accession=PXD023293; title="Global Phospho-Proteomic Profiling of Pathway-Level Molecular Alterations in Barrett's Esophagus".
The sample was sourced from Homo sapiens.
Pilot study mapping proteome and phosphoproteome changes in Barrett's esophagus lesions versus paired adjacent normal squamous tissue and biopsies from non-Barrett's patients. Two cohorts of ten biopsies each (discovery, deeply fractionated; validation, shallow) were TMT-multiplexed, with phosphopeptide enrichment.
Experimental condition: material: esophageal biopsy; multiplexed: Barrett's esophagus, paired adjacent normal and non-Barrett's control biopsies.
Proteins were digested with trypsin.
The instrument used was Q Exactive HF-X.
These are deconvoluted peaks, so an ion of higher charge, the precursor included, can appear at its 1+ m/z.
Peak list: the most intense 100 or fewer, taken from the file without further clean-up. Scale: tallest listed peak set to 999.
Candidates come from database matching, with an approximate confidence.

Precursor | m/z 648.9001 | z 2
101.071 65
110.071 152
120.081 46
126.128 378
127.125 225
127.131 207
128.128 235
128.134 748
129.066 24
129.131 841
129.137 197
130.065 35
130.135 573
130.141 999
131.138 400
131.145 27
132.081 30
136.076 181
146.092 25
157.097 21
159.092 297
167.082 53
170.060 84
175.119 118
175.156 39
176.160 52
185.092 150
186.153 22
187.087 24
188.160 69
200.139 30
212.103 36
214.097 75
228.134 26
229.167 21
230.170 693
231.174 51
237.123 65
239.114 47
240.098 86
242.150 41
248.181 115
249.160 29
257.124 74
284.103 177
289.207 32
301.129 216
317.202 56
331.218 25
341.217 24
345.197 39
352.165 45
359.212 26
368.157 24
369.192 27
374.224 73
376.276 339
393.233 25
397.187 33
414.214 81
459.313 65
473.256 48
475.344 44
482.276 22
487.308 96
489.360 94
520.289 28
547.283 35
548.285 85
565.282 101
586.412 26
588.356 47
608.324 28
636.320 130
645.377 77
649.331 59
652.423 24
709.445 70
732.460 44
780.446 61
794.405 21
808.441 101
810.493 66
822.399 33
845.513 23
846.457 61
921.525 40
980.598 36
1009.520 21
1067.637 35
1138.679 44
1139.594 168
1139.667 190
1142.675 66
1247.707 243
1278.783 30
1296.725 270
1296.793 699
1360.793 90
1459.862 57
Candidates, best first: {"[TMT6plex]-SGLTGYIK[TMT6plex]": 0.99}
PTMs: a TMT 6/10/11-plex tag on the N-terminus and a TMT 6/10/11-plex tag on K8
Precursor error: +0.1 ppm
Intensity explained: 62%
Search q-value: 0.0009
Protein's organism: Homo sapiens
Residues whose order the peaks leave open: none
Assignments: {"126.128": "reporter", "127.125": "reporter", "127.131": "reporter", "128.128": "reporter", "128.134": "reporter", "129.131": "reporter", "129.137": "reporter", "130.135": "reporter", "130.141": "reporter", "131.138": "reporter", "131.145": "reporter", "136.076": "imm(Y)", "230.170": "intact tag", "231.174": "intact tag 13C", "289.207": "a1", "317.202": "b1", "374.224": "b2", "376.276": "y1", "459.313": "a3", "487.308": "b3", "489.360": "y2", "588.356": "b4", "645.377": "b5", "652.423": "y3", "709.445": "y4", "780.446": "a6", "808.441": "b6", "810.493": "y5", "921.525": "b7", "980.598": "y7", "1296.793": "precursor"}